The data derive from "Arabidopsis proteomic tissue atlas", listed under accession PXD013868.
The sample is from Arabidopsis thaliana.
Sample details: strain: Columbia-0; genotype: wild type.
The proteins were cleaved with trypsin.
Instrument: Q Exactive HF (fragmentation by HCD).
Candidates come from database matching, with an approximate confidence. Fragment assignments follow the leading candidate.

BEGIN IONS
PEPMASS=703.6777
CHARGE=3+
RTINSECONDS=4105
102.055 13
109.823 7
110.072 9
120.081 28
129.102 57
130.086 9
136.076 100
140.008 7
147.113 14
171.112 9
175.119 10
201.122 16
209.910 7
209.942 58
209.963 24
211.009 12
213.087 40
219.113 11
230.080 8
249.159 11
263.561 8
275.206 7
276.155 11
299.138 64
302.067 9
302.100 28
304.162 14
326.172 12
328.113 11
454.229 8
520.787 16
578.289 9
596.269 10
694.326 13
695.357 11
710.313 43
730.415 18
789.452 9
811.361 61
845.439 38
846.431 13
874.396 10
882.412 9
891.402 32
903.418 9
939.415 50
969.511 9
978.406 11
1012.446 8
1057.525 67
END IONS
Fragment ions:
immonium Y	136.076
b9	1057.525
y6	811.361
y7	939.415
y5	710.313
b7	845.439
b6	730.415
y2	304.162
immonium E	102.055
int PDL	326.172
int DPD	328.113
y1	175.119
y4	596.269
int PDLQ	454.229
Leading candidate: KLEM(+15.99)LVDPDLQTNYEER (prob. 99%)
Mods: oxidation on M4; Elemental formula: C90H145N23O33S; Monoisotopic mass: 2108.0096 Da; Explained intensity: 43%; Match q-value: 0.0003; Measured neutral mass: 2108.011 Da; Stretches of unproven order: K1-V6, P8-D9, Y14-E15